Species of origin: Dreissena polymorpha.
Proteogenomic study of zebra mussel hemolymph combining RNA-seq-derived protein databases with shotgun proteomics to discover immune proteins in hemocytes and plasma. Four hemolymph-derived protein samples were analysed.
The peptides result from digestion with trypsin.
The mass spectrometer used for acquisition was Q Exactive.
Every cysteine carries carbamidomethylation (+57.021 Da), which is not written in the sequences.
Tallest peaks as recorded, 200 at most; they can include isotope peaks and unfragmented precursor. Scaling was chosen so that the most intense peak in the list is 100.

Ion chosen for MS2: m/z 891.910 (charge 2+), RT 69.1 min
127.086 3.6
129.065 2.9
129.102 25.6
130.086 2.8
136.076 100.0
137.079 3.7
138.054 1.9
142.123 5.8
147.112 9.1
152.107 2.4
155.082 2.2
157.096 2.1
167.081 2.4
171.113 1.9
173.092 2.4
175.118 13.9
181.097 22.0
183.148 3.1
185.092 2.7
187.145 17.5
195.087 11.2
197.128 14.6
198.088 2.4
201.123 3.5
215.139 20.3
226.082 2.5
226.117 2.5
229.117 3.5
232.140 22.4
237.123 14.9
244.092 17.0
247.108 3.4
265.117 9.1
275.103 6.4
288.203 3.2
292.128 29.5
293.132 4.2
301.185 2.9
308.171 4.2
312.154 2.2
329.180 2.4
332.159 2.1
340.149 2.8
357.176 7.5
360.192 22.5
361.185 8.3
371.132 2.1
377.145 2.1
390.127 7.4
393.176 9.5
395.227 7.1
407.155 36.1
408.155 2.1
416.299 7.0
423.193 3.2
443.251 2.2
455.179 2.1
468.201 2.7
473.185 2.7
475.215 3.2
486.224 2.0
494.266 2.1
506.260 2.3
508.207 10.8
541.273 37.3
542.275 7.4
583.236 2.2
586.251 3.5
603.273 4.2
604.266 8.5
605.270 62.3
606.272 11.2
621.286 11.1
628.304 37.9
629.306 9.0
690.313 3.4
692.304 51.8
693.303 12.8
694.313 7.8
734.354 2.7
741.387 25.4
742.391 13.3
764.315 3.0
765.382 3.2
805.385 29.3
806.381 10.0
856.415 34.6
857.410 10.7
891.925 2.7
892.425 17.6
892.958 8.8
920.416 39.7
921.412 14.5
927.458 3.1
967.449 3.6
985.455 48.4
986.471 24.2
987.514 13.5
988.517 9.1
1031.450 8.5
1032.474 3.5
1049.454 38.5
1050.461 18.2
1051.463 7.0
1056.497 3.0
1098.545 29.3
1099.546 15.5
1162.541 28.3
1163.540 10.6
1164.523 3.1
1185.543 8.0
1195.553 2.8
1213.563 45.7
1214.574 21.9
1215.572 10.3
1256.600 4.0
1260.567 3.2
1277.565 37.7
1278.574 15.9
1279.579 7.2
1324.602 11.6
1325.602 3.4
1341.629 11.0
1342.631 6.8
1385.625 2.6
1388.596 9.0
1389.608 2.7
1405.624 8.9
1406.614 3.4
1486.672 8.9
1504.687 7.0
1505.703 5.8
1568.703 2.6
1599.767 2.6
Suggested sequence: LTYQDLEDLSPM[+15.9949]EGR
P(correct): 90%
Modified residues: oxidation on M12
Monoisotopic mass: 1781.8142 Da
Explained intensity: 77%
Backbone bonds with an ion: 12 of 14
From protein: EF-hand domain-containing protein (DPMN_031890, A0A9D4RIF1)
Protein's organism: Dreissena polymorpha
Neutral mass: 1781.805 Da
Order not shown by the fragments: L1-T2, P11-M12
Fragment annotation: imm Y (136.076), imm Y isotope (137.079), int. SP-CO (157.096), int. SP-H2O (167.081), y1 (175.118), int. SP (185.092), a2 (187.145), b2-H2O (197.128), int. LS (201.123), b2 (215.139), int. DL (229.117), y2 (232.140), int. TY-CO (237.123), int. QD (244.092), int. TY-H2O (247.108), int. TY (265.117), int. YQ (292.128), int. YQ isotope (293.132), int. QDL (357.176), b3-H2O (360.192), y3 (361.185), int. TYQ (393.176), int. YQD (407.155), int. YQD isotope (408.155), int. DLED (473.185), b4 (506.260), int. TYQD (508.207), y5-CH4SO (541.273), y5-CH4SO isotope (542.275), b5-H2O (603.273), b5-NH3 (604.266), y5 (605.270), y5 isotope (606.272), b5 (621.286), y6-CH4SO (628.304), y6-CH4SO isotope (629.306), y6 (692.304), y6 isotope (693.303), y6 2nd isotope (694.313), y7-CH4SO (741.387), y7-CH4SO isotope (742.391), y7 (805.385), y8-CH4SO (856.415), y8 (920.416), y8 isotope (921.412), y9-CH4SO (985.455), y9-H2O (1031.450), y9 (1049.454), y9 isotope (1050.461), y9 2nd isotope (1051.463), y10-CH4SO (1098.545), y10-CH4SO isotope (1099.546), y10 (1162.541), y10 isotope (1163.540), y11-CH4SO (1213.563), y11-CH4SO isotope (1214.574), y11-CH4SO 2nd isotope (1215.572), y11 (1277.565), y11 isotope (1278.574), y11 2nd isotope (1279.579), y12-CH4SO (1341.629), y12-CH4SO isotope (1342.631), y12-NH3 (1388.596), y12-NH3 isotope (1389.608), y12 (1405.624), y13-CH4SO (1504.687)